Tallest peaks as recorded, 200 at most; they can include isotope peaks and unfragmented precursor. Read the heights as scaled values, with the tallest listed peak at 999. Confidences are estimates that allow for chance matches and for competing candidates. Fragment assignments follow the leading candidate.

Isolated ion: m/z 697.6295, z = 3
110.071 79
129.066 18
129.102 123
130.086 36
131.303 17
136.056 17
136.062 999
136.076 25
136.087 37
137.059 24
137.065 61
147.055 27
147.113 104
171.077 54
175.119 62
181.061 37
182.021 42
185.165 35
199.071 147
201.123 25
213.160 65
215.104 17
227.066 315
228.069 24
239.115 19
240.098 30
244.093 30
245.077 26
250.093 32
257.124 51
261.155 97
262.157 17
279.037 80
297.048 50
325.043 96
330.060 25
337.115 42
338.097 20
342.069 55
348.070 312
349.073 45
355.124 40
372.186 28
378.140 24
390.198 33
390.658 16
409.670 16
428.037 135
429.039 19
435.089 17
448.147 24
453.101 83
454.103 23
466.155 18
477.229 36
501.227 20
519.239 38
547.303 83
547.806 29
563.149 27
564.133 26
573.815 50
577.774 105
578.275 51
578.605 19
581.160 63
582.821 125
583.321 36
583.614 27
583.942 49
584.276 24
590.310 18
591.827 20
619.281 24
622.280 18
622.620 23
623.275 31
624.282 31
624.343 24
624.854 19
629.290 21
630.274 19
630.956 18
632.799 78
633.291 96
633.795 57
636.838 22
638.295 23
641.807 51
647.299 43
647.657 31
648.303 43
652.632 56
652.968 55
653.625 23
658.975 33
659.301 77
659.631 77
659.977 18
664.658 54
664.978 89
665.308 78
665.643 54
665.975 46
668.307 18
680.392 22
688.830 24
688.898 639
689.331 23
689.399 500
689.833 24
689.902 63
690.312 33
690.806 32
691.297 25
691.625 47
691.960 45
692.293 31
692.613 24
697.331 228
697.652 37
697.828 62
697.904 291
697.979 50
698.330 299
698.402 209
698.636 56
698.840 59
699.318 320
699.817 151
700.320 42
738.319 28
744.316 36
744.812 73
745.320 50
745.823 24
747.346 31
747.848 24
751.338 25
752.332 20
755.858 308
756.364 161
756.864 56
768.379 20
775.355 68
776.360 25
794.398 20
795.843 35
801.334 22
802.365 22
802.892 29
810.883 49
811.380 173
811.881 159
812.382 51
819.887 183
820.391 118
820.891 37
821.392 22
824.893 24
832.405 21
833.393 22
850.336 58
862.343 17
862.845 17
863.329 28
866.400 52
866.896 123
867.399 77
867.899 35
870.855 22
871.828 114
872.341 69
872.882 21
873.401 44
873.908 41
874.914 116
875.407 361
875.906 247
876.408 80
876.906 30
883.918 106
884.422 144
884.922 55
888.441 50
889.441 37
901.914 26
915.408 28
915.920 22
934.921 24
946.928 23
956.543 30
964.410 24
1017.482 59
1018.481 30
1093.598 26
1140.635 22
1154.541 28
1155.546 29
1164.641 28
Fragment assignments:
m/z 147.113: y1 +K
m/z 261.155: y2 +N
m/z 390.198: y3 +E
m/z 519.239: y4 +E
m/z 647.299: y5 +Q
m/z 775.355: y6 +Q
m/z 888.441: y7 +L
m/z 1017.482: y8 +E
m/z 1154.541: y9 +H
m/z 577.774: y9^2
m/z 641.807: y10^2 +Q
m/z 699.318: y11^2 +D
m/z 755.858: y12^2 +L
m/z 819.887: y13^2 +Q
m/z 883.918: y14^2 +Q
m/z 325.043: b2 +(ac)-S(ph)D
m/z 453.101: b3 +Q
m/z 581.160: b4 +Q
m/z 129.102: y1-18
m/z 130.086: y1-17
m/z 372.186: y3-18
m/z 501.227: y4-18
m/z 629.290: y5-18
m/z 630.274: y5-17
m/z 632.799: y10-18^2
m/z 633.291: y10-17^2
m/z 690.312: y11-18^2
m/z 747.346: y12-17^2
m/z 810.883: y13-18^2
m/z 811.380: y13-17^2
m/z 874.914: y14-18^2
m/z 875.407: y14-17^2
m/z 227.066: b2-98
m/z 355.124: b3-98
m/z 435.089: b3-18
m/z 563.149: b4-18
m/z 564.133: b4-17
m/z 182.021: a1
m/z 297.048: a2
m/z 691.625: precursor-18^3
m/z 244.093: int(DQ)
m/z 257.124: int(QQ)
m/z 110.071: immonium H
m/z 228.069: b2-98 isotope
m/z 262.157: y2 isotope
m/z 454.103: b3 isotope
m/z 578.275: y9^2 isotope
m/z 633.795: y10-17^2 isotope
m/z 691.960: precursor-18^3 isotope
m/z 692.293: precursor-18^3 2nd isotope
m/z 699.817: y11^2 isotope
m/z 700.320: y11^2 2nd isotope
m/z 747.848: y12-17^2 isotope
m/z 756.364: y12^2 isotope
m/z 756.864: y12^2 2nd isotope
m/z 776.360: y6 isotope
m/z 811.881: y13-17^2 isotope
m/z 812.382: y13-17^2 2nd isotope
m/z 820.391: y13^2 isotope
m/z 820.891: y13^2 2nd isotope
m/z 821.392: y13^2 3rd isotope
m/z 875.906: y14-17^2 isotope
m/z 876.408: y14-17^2 2nd isotope
m/z 876.906: y14-17^2 3rd isotope
m/z 884.422: y14^2 isotope
m/z 884.922: y14^2 2nd isotope
m/z 889.441: y7 isotope
m/z 1018.481: y8 isotope
m/z 1155.546: y9 isotope
Best match: (ac)-S(ph)DQQLDQHELQQEENK (confident)
Modifications: acetylation on the N-terminus and phosphorylation on S1 | Chemical formula: C81H128N25O38P | Theoretical neutral mass: 2089.8590 Da | Mass error: +3.7 ppm | Share of listed intensity explained: 40% | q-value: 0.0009 | From protein: Lysine--tRNA ligase (lysS, Q9HXU0) | Species: Pseudomonas aeruginosa | Precursor neutral mass: 2089.867 Da | Residues whose order the peaks leave open: S1-D2

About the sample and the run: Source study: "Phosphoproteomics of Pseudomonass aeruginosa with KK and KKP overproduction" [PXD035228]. The biological source of the sample is Pseudomonas aeruginosa PAO1. Sample details: strain: PAO1; genotype: overexpression of pfkA-pfkB-pfpC (KKP) from pHERD20T; treatment: L-arabinose induction; medium: LB with ampicillin. Peptides were produced with trypsin as the protease. Setup: Q Exactive HF, HCD.